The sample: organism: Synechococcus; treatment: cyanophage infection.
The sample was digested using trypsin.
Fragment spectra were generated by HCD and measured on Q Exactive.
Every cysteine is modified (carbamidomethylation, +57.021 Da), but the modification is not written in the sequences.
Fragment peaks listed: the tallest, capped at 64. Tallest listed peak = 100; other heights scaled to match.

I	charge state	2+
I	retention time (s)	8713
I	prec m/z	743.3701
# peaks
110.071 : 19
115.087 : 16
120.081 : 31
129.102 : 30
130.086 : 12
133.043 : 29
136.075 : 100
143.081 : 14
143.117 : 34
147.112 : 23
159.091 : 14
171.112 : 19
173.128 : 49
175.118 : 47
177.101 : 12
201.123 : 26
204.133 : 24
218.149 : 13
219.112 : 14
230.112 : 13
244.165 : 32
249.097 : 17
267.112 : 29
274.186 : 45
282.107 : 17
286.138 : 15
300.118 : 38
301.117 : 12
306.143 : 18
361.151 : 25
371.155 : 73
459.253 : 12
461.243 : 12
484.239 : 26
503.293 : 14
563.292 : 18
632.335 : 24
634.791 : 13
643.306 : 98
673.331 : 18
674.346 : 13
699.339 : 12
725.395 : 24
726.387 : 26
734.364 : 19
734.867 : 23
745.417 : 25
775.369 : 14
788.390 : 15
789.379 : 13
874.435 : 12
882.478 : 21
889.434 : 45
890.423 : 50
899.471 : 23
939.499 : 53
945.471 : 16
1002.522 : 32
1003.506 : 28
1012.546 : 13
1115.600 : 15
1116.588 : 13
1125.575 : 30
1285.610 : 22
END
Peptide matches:
1. TVCWGHLETLNR 90%
Modified residues: only the fixed ones; Molecular formula: C64H100N20O19S; Theoretical neutral mass: 1484.7194 Da; Intensity explained: 40%; Backbone bonds with an ion: 8 of 11; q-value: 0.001; Observed mass: 1484.726 Da; Residues the ladder does not order: T1-V2, T9-N11
Fragment ions: imm(H) at 110.071; imm(C(cam)) at 133.043; imm(W) at 159.091; a2 at 173.128; y1 at 175.118; b2 at 201.123; b3 at 361.151; b6++ at 371.155; y8-H2O++ at 461.243; y4 at 503.293; y9++ at 563.292; y5 at 632.335; y10-NH3++ at 634.791; y10++ at 643.306; prec-H2O++ at 734.364; prec-H2O++ M+1 at 734.867; y6 at 745.417; y7 at 882.478; y8 at 939.499; y9 at 1125.575; y10 at 1285.610